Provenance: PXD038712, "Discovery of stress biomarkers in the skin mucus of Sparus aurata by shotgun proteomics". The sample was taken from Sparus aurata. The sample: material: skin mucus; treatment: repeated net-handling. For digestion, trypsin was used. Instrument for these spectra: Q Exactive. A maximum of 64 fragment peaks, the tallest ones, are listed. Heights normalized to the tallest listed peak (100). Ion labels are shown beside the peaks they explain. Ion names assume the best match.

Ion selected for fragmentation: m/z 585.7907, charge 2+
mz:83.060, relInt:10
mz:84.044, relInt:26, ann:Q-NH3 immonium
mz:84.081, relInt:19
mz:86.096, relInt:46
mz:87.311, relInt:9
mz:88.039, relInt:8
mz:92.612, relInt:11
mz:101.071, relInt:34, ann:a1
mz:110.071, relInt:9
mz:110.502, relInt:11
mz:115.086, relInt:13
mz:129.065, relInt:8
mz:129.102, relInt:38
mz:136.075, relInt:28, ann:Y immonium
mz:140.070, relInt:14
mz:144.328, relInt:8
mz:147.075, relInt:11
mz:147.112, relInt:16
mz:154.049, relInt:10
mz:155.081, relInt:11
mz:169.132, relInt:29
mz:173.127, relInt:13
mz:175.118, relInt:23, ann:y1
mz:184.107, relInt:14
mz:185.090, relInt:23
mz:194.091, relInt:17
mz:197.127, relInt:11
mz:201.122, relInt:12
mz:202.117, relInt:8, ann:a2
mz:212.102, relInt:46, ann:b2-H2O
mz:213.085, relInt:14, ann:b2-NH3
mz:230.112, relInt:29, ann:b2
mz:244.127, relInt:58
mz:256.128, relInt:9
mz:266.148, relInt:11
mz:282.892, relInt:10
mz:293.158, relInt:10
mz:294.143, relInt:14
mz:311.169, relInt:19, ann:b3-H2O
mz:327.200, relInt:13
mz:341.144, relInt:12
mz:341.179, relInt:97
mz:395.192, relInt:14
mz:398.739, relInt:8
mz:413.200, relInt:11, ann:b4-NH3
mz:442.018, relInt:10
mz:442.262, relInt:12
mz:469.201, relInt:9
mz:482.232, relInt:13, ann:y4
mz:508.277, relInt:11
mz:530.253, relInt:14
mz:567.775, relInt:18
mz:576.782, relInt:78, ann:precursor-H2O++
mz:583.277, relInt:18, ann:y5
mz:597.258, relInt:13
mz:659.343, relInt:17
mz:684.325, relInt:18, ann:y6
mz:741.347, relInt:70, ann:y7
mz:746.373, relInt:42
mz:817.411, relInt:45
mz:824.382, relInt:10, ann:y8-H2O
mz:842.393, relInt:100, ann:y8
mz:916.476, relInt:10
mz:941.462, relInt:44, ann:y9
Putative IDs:
* QTVTGTTSGYR	0.99
Theoretical neutral mass: 1169.5677 Da; Explained intensity: 42%; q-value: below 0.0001
Further peaks fit a co-eluting peptide: TGPVASGSAAPTR (2+), giving 256.128 = b3, 659.343 = y7, 746.373 = y8, 817.411 = y9, 916.476 = y10